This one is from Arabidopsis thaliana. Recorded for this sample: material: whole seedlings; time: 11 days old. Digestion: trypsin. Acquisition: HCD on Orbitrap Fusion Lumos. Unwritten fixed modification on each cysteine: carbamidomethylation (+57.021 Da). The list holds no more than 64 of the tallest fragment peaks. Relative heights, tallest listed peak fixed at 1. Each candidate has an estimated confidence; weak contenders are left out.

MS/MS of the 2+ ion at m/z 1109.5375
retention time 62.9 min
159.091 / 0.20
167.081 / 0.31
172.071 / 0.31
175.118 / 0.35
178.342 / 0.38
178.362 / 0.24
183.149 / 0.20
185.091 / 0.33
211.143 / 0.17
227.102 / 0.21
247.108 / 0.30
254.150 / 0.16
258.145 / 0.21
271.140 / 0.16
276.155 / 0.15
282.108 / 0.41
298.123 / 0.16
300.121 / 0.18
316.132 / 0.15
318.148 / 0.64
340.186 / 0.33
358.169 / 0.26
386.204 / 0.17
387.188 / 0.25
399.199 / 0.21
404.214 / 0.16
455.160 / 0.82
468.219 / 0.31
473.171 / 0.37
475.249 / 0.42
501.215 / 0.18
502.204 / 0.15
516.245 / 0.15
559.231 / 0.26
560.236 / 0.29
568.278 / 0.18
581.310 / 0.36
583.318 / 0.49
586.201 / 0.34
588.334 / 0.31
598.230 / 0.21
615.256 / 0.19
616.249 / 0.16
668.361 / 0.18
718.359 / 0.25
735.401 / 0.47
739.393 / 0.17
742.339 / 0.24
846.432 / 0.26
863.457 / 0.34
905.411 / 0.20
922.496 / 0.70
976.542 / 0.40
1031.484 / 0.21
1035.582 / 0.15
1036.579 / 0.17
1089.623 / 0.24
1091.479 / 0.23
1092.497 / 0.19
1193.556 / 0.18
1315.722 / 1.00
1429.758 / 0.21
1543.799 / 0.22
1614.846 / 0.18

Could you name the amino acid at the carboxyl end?
Lysine, written K.

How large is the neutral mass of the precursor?
It comes to 2217.060 Da, via (m/z − 1.00728) × 2.

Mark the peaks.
{"276.16": "y2+", "404.21": "y3+", "475.25": "y4+", "588.33": "y5+", "735.40": "y6+", "863.46": "y7+", "976.54": "y8+", "1089.62": "y9+", "1315.72": "y11+", "1429.76": "y12+", "1543.80": "y13+", "1614.85": "y14+", "473.17": "b4+", "258.15": "y2-H2O+", "386.20": "y3-H2O+", "387.19": "y3-NH3+", "846.43": "y7-NH3+", "455.16": "b4-H2O+", "586.20": "b5-H2O+", "298.12": "int(PSM-H2O)", "316.13": "int(PSM)", "340.19": "int(PEL)", "615.26": "int(PSMANN)"}

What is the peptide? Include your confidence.
[+42.0106]-MDPSMANNPELLQFLAQEK
Probability correct: 90%

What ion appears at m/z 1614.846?
Ion y14+ is the peak at m/z 1614.846: the last 14 residues (ANNPELLQFLAQEK), charge 1+.

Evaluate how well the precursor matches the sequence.
Error in ppm: +7.1 (calculated m/z 1109.5296).

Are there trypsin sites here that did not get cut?
Zero.